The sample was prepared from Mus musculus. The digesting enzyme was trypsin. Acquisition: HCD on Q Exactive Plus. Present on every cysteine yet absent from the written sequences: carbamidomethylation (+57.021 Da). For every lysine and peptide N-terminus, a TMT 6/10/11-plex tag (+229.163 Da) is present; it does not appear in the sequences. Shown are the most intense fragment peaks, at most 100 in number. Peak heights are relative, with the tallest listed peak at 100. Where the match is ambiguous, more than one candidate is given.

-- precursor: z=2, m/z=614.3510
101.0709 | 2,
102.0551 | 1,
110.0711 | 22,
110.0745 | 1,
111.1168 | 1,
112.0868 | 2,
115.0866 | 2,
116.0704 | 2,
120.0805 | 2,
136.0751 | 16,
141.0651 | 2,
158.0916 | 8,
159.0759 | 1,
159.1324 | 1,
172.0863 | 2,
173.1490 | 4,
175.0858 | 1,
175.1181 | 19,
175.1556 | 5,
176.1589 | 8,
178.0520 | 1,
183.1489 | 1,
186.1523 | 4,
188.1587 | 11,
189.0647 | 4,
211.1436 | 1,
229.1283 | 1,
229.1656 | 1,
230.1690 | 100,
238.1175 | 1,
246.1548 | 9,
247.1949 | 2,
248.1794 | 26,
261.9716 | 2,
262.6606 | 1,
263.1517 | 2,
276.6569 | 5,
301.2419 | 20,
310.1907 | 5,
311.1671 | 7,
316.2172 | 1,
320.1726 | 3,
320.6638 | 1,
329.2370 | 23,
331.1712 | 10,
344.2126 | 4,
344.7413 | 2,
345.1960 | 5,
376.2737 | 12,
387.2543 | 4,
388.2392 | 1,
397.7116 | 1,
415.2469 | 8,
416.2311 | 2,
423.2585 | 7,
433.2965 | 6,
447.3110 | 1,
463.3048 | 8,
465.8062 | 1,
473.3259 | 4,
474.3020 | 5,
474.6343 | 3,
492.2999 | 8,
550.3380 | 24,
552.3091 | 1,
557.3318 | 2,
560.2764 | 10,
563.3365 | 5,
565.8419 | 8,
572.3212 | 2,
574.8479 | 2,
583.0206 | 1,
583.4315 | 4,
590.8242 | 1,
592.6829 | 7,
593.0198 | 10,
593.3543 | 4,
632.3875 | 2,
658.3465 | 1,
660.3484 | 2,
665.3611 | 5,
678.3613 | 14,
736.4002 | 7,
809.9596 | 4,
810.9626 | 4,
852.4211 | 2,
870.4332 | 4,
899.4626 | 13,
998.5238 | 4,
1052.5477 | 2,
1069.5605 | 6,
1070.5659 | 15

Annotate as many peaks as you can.
y1 +K	376.2737
y2 +S	463.3048
y3 +S	550.3380
y4 +D	665.3611
y5 +A	736.4002
y6 +Y	899.4626
b1 +V	329.2370
b2 +Y	492.2999
b3 +A	563.3365
b4 +D	678.3613
b6 +SS	852.4211
b4-H2O	660.3484
a1	301.2419
imm Y	136.0751
intact tag	230.1690

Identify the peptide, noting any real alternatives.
{"VYADSSK": "99%"}

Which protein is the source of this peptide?
Tripartite motif-containing protein 14 (Trim14, Q8BVW3), residues 100 to 106.